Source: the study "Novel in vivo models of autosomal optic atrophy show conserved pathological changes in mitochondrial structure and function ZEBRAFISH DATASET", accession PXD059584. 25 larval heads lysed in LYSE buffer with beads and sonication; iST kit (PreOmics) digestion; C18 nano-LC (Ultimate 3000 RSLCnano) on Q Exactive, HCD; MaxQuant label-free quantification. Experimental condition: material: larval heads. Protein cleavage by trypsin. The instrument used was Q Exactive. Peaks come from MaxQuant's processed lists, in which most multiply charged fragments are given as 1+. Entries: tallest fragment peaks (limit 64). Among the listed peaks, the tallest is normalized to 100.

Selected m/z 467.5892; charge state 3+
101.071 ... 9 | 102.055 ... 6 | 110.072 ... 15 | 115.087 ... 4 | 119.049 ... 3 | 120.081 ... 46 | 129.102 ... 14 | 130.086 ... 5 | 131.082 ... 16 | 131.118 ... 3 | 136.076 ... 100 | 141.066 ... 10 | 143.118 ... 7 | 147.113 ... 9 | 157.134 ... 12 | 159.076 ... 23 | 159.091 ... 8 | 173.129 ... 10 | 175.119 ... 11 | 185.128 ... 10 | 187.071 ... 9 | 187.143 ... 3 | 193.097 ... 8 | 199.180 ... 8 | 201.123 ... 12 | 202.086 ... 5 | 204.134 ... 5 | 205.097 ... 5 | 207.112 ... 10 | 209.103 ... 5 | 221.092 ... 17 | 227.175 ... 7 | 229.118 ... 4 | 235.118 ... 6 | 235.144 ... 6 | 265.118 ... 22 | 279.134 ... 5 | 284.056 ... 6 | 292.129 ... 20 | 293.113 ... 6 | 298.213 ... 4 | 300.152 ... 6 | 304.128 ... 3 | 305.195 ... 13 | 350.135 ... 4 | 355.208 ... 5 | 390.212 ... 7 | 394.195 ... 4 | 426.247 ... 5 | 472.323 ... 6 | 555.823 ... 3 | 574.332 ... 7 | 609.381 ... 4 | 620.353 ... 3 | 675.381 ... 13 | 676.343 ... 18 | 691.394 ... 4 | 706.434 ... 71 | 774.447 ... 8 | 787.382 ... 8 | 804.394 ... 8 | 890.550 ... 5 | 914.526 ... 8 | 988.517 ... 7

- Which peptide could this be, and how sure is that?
  ADLLALQSYAHAK
Assignment confidence: confident

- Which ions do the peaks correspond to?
  136.076 -> Y immonium; 159.076 -> a2; 676.343 -> y6; 110.072 -> H immonium; 129.102 -> y1-H2O; 201.123 -> y2-NH3; 187.071 -> b2; 147.113 -> y1; 101.071 -> Q immonium; 804.394 -> y7; 787.382 -> y7-NH3; 988.517 -> y9; 300.152 -> b3; 426.247 -> y4; 130.086 -> y1-NH3; 355.208 -> y3; 298.213 -> LLA internal; 394.195 -> y7-NH3^2

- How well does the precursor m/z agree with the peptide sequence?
  The error is -0.1 ppm relative to the theoretical m/z of 467.5893.